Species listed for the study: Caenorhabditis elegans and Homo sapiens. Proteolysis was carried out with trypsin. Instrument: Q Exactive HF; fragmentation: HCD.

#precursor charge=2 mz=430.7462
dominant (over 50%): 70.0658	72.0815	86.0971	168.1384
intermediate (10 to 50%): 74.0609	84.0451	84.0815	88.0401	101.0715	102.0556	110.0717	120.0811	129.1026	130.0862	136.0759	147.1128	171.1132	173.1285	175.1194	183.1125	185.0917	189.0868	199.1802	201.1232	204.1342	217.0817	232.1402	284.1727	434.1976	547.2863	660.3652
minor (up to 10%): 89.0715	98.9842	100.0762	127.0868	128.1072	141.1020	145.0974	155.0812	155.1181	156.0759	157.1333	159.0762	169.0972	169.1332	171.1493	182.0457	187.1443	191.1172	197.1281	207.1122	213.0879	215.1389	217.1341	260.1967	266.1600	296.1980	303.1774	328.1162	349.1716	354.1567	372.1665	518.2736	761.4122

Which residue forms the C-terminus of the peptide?
Arginine [R].

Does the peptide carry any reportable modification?
Yes, this peptide carries deamidation on N6.

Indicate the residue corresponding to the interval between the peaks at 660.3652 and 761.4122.
The distance between the peaks is 101.0470, which fits the residue mass of threonine (T), 101.0477.

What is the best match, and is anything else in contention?
VTLISN[+0.9840]GR
Certainty: 98%

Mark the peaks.
175.1194 = y1 +R; 232.1402 = y2 +G; 434.1976 = y4 +SN[+0.9840]; 547.2863 = y5 +I; 660.3652 = y6 +L; 761.4122 = y7 +T; 201.1232 = b2 +VT; 183.1125 = b2-H2O; 296.1980 = b3-H2O; 173.1285 = a2; 72.0815 = imm. V; 74.0609 = imm. T; 86.0971 = imm. L/I

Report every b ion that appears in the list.
b2.